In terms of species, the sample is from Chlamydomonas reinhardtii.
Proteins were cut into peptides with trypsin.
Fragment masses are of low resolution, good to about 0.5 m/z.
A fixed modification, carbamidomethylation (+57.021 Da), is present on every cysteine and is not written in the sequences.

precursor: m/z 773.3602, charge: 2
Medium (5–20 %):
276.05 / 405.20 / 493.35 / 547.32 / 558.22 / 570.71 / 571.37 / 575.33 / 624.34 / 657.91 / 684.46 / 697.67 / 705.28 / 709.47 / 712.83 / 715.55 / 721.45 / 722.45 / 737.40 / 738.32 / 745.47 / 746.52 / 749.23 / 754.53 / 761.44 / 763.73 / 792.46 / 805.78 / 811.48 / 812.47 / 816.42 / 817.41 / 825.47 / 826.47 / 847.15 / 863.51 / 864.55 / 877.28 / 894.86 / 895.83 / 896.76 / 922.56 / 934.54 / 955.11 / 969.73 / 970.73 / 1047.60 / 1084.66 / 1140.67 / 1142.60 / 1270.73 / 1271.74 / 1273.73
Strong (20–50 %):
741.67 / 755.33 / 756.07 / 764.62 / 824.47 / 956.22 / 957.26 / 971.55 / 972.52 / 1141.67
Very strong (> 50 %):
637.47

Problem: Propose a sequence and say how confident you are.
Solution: M(ox)QEGIFSLMQM(ox)AK
ID confidence: high, 85%
Next best: M(ox)QEGIFSLM(ox)QMAK - very low, 15%

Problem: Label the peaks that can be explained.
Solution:
b2 276.05
b3 405.20
y4 493.35
a5 547.32
b5-NH3 558.22
y10++ 571.37
b5 575.33
y5 624.34
b6-NH3 705.28
b6 722.45
y6 737.40
y6 isotope 738.32
precursor-H2O++ 764.62
b7-NH3 792.46
y7 824.47
y7 isotope 825.47
b8 922.56
y8 971.55
y8 isotope 972.52
y9 1084.66
y10 1141.67
y10 isotope 1142.60
y11 1270.73
y11 isotope 1271.74

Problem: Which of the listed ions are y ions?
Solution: y4, y5, y6, y7, y8, y9, y10 and y11.